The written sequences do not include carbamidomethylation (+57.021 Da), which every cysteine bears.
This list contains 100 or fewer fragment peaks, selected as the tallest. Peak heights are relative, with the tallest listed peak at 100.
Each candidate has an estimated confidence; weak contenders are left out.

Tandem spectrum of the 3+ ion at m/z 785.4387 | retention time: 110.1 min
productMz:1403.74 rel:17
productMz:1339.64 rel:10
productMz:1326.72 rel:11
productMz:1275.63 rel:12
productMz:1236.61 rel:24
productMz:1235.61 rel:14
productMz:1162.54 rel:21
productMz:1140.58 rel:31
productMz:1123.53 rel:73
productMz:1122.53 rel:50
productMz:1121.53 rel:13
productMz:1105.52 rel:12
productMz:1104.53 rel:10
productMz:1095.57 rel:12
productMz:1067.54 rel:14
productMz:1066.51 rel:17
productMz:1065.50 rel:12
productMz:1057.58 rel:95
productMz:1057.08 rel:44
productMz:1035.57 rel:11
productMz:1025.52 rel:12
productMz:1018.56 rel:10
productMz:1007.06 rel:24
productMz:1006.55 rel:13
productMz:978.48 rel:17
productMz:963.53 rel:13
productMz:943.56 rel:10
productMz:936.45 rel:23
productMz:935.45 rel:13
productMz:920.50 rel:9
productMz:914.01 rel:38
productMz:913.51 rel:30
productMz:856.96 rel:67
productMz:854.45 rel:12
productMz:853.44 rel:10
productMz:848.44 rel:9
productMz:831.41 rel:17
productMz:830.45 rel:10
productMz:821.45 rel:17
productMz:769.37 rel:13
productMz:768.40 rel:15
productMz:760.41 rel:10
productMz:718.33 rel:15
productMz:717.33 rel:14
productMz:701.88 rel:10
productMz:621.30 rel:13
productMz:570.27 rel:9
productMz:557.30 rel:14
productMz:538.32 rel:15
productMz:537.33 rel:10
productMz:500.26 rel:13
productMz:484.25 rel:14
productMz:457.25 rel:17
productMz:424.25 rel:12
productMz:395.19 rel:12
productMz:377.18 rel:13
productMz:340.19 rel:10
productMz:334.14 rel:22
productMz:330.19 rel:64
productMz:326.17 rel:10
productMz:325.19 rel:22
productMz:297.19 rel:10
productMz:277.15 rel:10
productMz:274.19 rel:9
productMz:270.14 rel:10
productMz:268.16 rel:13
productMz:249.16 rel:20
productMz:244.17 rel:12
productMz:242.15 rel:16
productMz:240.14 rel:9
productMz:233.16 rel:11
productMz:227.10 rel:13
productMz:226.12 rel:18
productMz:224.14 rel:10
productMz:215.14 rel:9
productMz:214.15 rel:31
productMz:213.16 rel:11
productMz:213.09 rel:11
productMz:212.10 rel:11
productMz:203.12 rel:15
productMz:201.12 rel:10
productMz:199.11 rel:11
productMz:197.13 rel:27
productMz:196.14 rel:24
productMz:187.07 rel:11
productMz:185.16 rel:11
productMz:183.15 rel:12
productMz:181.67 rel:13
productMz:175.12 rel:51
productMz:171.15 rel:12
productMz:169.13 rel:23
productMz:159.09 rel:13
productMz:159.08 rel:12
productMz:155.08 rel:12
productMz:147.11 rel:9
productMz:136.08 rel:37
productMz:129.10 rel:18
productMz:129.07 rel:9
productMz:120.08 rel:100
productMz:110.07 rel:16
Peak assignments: 175.12: y1 | 500.26: y4 | 760.41: y6 | 1095.57: y9 | 701.88: y12(2+) | 856.96: y15(2+) | 913.51: y16(2+) | 1006.55: y18(2+) | 1057.08: y19(2+) | 242.15: b2 | 848.44: y15-NH3(2+) | 224.14: b2-H2O | 325.19: b3-H2O | 326.17: b3-NH3 | 214.15: a2 | 268.16: internal LPG | 120.08: immonium F | 136.08: immonium Y | 914.01: y16(2+) 13C | 1007.06: y18(2+) 13C | 1057.58: y19(2+) 13C
Putative peptide: QITSVLPGRPPLATYFLPNNR
Match probability: 90%
Close rivals: none found
Modified residues: none
Formula: C108H172N30O29
Calculated monoisotopic mass: 2353.2906 Da
Share of listed intensity explained: 35%
Backbone bonds with an ion: 9 of 20
Protein's organism: Mycobacterium tuberculosis
Neutral mass: 2353.294 Da
Order not fixed by the main ion series: Q1-I2, S4-V5, P7-R9, P10-L12, A13-Y15, F16-L17, P18-N20

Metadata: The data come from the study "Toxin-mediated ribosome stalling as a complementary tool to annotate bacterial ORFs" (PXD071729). The sample was prepared from Mycobacterium tuberculosis H37Rv. Protease for the digest: trypsin. Tandem mass spectra were obtained on Orbitrap Eclipse.